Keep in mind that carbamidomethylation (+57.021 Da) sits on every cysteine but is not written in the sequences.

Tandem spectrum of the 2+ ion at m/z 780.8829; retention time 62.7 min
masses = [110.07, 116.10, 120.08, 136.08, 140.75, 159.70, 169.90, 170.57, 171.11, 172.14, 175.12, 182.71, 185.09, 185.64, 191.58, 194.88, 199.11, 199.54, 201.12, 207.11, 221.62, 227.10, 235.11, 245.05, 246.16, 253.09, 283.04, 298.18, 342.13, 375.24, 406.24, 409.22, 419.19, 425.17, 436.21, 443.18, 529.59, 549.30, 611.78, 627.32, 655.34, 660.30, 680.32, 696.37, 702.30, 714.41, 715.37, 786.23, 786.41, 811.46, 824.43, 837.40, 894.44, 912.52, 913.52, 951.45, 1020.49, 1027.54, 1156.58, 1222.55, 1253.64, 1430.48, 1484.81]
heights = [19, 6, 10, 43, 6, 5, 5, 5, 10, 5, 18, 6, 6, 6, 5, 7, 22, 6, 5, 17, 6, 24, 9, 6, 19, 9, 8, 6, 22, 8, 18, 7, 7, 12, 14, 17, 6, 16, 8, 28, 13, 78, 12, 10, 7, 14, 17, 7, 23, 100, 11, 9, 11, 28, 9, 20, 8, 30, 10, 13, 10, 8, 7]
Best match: GSYPEDTPPIETVR 0.99
PTMs: none
Mass error: +2.9 ppm
Backbone bonds with an ion: 8 of 13
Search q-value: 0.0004
Taxon: Sparus aurata
Measured neutral mass: 1559.751 Da
Residues whose order the peaks leave open: G1-Y3, P9-E11, T12-V13
Annotation: 811.46 -> y7, 136.08 -> immonium Y, 1027.54 -> y9, 627.32 -> y11^2, 912.52 -> y8, 342.13 -> internal PED, 406.24 -> y7^2, 175.12 -> y1, 443.18 -> internal PEDT, 714.41 -> y6, 1253.64 -> y11, 1156.58 -> y10, 375.24 -> y3

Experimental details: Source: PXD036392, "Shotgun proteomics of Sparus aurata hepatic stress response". Species sampled: Sparus aurata. Conditions of this sample: material: liver; trial: net handling; time: 45 days. Peptides were produced with trypsin as the protease. Mass spectrometer used: Q Exactive.